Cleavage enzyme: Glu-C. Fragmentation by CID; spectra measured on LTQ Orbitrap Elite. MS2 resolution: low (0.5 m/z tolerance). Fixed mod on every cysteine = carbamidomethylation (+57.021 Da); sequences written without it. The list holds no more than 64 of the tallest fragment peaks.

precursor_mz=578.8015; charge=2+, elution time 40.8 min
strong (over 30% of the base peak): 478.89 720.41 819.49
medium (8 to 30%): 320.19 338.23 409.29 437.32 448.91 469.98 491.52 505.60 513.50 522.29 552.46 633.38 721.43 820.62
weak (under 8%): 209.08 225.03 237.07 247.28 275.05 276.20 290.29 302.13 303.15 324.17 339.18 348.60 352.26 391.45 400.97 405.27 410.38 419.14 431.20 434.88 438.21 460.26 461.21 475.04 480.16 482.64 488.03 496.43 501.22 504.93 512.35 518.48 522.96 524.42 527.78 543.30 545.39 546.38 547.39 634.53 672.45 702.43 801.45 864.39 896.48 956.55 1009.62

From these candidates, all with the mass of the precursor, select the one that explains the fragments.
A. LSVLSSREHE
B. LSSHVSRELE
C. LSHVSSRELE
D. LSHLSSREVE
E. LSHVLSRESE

C = LSHVSSRELE. Per candidate, the matched b and y ions number 5 for A, 11 for B, 15 for C, 10 for D and 10 for E.

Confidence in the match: firm
Peak labels: 320.19 b_3-H2O | 338.23 b_3 | 409.29 a_4 | 437.32 b_4 | 438.21 b_4 M+1 | 448.91 b_8²⁺ | 469.98 y_8-H2O²⁺ | 478.89 y_8²⁺ | 505.60 b_9²⁺ | 513.50 y_9-H2O²⁺ | 522.29 y_9²⁺ | 524.42 b_5 | 546.38 y_4 | 547.39 y_4 M+1 | 633.38 y_5 | 634.53 y_5 M+1 | 702.43 y_6-H2O | 720.41 y_6 | 721.43 y_6 M+1 | 801.45 y_7-H2O | 819.49 y_7 | 820.62 y_7 M+1 | 896.48 b_8 | 956.55 y_8 | 1009.62 b_9